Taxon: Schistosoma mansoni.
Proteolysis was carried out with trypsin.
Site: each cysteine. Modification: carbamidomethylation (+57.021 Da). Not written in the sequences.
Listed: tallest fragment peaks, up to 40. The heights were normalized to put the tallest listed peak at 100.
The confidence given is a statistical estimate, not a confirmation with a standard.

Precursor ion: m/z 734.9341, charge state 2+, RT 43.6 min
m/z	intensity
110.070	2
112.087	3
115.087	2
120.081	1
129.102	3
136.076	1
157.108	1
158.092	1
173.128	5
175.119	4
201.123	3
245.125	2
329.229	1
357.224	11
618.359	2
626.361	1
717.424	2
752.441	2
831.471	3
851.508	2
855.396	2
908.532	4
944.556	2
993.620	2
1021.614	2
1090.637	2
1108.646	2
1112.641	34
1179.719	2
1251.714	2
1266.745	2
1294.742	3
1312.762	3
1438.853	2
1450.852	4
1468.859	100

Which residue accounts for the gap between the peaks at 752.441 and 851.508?
The separation is 99.067, consistent with valine (V) at residue mass 99.068.

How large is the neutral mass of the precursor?
The calculation (m/z − 1.00728) × 2 returns 1467.854 Da.

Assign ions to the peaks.
175.119 y1 +R, 618.359 y6, 717.424 y7 +V, 831.471 y8 +N, 944.556 y9 +I, 1112.641 y11 +PA, 201.123 b2 +SI, 357.224 b3 +R, 752.441 b7, 851.508 b8 +V, 908.532 b9 +G, 1021.614 b10 +L, 1108.646 b11 +S, 1294.742 b13 +VS, 157.108 y1-H2O, 158.092 y1-NH3, 245.125 y2-NH3, 1251.714 y12-NH3, 626.361 y12-NH3^2, 1090.637 b11-H2O, 173.128 a2, 329.229 a3, 993.620 a10, 1266.745 a13, 1468.859 prec, 112.087 immonium R-NH3

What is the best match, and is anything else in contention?
SIRPAINVGLSVSR
Certainty: 99%

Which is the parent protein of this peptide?
ATP synthase subunit alpha (G4VLJ0), residues 395 to 408.

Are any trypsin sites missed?
There are none.